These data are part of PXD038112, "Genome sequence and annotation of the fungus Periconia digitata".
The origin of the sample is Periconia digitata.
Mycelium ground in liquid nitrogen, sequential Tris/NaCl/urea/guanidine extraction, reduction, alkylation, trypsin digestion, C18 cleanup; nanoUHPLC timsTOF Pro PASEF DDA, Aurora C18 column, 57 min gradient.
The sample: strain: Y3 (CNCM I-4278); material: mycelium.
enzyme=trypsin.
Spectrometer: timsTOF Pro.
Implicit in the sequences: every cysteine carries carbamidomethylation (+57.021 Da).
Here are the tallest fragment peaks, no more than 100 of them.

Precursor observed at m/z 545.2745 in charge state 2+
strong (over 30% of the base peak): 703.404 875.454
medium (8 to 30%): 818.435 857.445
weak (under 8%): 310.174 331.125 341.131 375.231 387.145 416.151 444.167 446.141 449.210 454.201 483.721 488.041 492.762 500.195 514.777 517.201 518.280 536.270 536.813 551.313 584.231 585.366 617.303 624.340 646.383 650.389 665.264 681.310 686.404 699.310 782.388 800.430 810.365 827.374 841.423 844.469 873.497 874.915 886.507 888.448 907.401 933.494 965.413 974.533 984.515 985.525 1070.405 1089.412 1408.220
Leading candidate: DVGDGTGIVTR (near certain, 99%)
Formula: C44H76N14O18
Monoisotopic mass: 1088.5462 Da
Mass error: -10.8 ppm
Explained intensity: 74%
Bonds covered: 6 of 10
Protein match: glutamate--tRNA ligase (PDIGIT_LOCUS3067, A0A9W4XIS9)
Taxon: Periconia digitata
Neutral mass: 1088.534 Da
Residues the ladder does not order: T6-I8, V9-R11
Peak assignments: 331.125: int. GDGT, 375.231: y(3), 387.145: b(4), 444.167: b(5), 536.270: precursor-H2O 2+, 584.231: b(7)-H2O, 646.383: y(6), 703.404: y(7), 800.430: y(8)-H2O, 818.435: y(8), 857.445: y(9)-H2O, 875.454: y(9), 974.533: y(10)